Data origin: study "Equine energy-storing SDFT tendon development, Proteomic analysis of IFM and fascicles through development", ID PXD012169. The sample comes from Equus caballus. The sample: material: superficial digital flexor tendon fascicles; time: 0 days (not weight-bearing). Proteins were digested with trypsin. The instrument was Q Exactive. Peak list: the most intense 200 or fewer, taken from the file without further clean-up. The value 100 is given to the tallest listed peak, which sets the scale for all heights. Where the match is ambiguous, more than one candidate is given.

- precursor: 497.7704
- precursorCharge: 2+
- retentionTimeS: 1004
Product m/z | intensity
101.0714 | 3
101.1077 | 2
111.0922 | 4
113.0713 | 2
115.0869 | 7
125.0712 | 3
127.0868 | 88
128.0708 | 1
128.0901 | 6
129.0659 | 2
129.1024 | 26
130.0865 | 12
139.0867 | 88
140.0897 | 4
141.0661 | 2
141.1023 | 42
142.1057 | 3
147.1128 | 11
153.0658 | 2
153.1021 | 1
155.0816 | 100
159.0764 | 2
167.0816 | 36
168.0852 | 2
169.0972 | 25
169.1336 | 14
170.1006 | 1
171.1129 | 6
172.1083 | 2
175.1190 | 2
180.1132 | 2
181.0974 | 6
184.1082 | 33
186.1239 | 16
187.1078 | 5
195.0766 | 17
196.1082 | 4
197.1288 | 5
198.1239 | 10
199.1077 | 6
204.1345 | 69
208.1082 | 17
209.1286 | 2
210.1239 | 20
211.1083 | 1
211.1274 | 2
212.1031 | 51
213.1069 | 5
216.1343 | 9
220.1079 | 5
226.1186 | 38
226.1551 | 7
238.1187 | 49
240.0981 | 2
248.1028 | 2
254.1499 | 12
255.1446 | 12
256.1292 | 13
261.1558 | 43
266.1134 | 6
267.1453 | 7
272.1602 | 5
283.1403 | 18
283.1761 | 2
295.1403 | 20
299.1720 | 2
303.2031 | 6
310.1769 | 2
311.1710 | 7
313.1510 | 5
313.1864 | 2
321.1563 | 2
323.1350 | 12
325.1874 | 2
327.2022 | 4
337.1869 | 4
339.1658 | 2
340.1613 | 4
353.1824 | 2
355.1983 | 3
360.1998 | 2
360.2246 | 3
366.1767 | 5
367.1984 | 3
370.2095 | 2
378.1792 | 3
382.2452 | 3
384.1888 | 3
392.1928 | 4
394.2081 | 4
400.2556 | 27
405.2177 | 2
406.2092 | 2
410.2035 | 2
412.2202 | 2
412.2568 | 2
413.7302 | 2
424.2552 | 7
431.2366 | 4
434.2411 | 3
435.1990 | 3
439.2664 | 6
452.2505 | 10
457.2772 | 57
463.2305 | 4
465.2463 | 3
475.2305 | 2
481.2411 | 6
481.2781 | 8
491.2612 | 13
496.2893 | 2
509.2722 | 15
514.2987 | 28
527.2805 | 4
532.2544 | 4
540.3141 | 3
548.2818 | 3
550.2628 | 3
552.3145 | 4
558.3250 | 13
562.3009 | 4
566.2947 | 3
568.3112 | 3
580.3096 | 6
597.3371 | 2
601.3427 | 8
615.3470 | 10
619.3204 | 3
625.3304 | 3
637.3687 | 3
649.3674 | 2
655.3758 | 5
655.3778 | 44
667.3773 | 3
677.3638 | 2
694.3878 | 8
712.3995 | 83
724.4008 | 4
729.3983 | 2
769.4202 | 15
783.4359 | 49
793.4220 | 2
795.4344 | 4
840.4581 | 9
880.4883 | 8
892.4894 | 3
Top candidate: (cam)-GPAGPTGPVGK - 0.70
Precursor neutral mass: 993.526 Da
Annotated peaks:
712.3995: y_8
204.1345: y_2
457.2772: y_5
212.1031: b_2
238.1187: internal GPT-18
783.4359: y_9
655.3778: y_7
226.1186: internal PAG
184.1082: a_2
400.2556: y_4
129.1024: y_1-18
283.1403: b_3
186.1239: y_2-18
509.2722: internal PTGPVG
256.1292: internal GPT
558.3250: y_6
130.0865: y_1-17
255.1446: a_3
254.1499: internal GPV
147.1128: y_1
452.2505: internal PTGPV
880.4883: y_10
694.3878: y_8-18
311.1710: internal GPVG
481.2411: internal PAGPTG
303.2031: y_3
187.1078: y_2-17
313.1510: internal GPTG
213.1069: b_2 13C
340.1613: b_4
637.3687: y_7-18
382.2452: y_4-18
355.1983: internal TGPV
540.3141: y_6-18
101.1077: Imm-K
353.1824: internal PTGP